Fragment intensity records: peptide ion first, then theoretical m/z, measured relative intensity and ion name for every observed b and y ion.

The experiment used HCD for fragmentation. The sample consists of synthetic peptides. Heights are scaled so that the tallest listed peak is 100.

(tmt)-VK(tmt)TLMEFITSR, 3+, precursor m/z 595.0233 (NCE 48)
[175.119,78] y1
[262.151,17] y2
[329.239,33] b1
[343.752,21] b2²⁺
[363.199,19] y3
[394.276,46] b3²⁺
[450.818,71] b4²⁺
[476.283,12] y4
[516.338,58] b5²⁺
[580.859,100] b6²⁺
[623.351,29] y5
[654.393,17] b7²⁺
[686.497,4] b2
[727.916,6] y10²⁺
[752.394,10] y6
[787.544,3] b3
[804.975,3] b10²⁺
[883.434,13] y7
[900.628,2] b4
[996.518,8] y8
[1031.669,3] b5
[1097.566,8] y9
[1160.711,5] b6

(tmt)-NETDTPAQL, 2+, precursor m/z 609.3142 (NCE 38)
[132.102,7] y1
[260.160,11] y2
[331.198,1] y3
[344.213,7] b1
[428.250,7] y4
[473.256,15] b2
[574.303,13] b3
[689.330,100] b4
[790.378,82] b5
[887.431,5] b6
[958.468,20] b7
[1086.526,2] b8

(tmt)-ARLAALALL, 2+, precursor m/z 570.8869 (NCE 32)
[132.102,2] y1
[245.186,7] y2
[356.737,2] b5²⁺
[413.279,6] b6²⁺
[448.798,34] b7²⁺
[505.340,38] b8²⁺
[570.393,6] b3
[571.381,100] y6
[825.551,2] b6
[896.588,5] b7
[1009.672,1] b8

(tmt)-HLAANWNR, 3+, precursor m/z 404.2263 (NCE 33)
[175.119,13] y1
[184.118,9] b1²⁺
[240.660,20] b2²⁺
[276.179,16] b3²⁺
[289.162,8] y2
[311.697,3] b4²⁺
[367.229,100] b1
[368.719,1] b5²⁺
[475.241,15] y3
[480.313,22] b2
[551.350,10] b3
[589.284,19] y4
[622.387,4] b4
[660.321,29] y5
[731.358,11] y6
[736.430,3] b5

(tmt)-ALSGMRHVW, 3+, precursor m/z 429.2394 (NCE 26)
[205.097,30] y1
[301.207,3] b1
[304.166,9] y2
[414.291,5] b2
[423.247,38] b6²⁺
[436.713,1] y7²⁺
[491.776,100] b7²⁺
[501.323,2] b3
[541.311,78] b8²⁺
[558.345,4] b4
[689.385,2] b5
[728.366,1] y5
[785.388,3] y6
[845.486,9] b6
[982.545,2] b7

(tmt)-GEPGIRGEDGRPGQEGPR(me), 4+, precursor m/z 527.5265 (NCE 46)
[172.108,27] y3²⁺
[189.135,37] y1
[286.187,8] y2
[287.192,27] b1
[343.209,53] y3
[377.696,14] y7²⁺
[416.234,100] b2
[420.250,6] b6²⁺
[448.761,3] b7²⁺
[451.907,4] b11³⁺
[455.746,4] y8²⁺
[472.251,17] y4
[484.257,62] y9²⁺
[503.265,3] b13³⁺
[513.287,19] b3
[541.771,7] y10²⁺
[545.952,5] b14³⁺
[564.624,14] y16³⁺
[570.308,62] b4
[570.796,40] b9²⁺
[588.966,4] b15³⁺
[599.307,16] b10²⁺
[600.310,13] y5
[606.292,2] y11²⁺
[607.973,2] b16³⁺
[634.803,16] y12²⁺
[657.331,26] y6
[754.384,49] y7
[911.456,4] b16²⁺

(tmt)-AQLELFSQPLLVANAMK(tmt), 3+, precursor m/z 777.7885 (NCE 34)
[376.276,67] y1
[507.316,64] y2
[578.353,29] y3
[671.393,49] b4
[692.396,73] y4
[763.433,100] y5
[784.477,85] b5
[862.502,55] y6
[931.545,41] b6
[975.586,25] y7
[1018.577,21] b7
[1146.636,71] b8
[1185.723,29] y9

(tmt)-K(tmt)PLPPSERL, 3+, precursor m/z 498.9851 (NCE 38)
[132.102,4] y1
[288.203,14] y2
[294.218,81] b1²⁺
[301.169,3] y5²⁺
[342.744,15] b2²⁺
[349.695,20] y6²⁺
[399.286,100] b3²⁺
[417.246,1] y3
[447.812,6] b4²⁺
[504.278,2] y4
[539.855,13] b6²⁺
[587.428,17] b1
[601.330,22] y5
[604.376,18] b7²⁺
[698.383,48] y6
[797.565,5] b3
[811.467,3] y7
[908.520,43] y8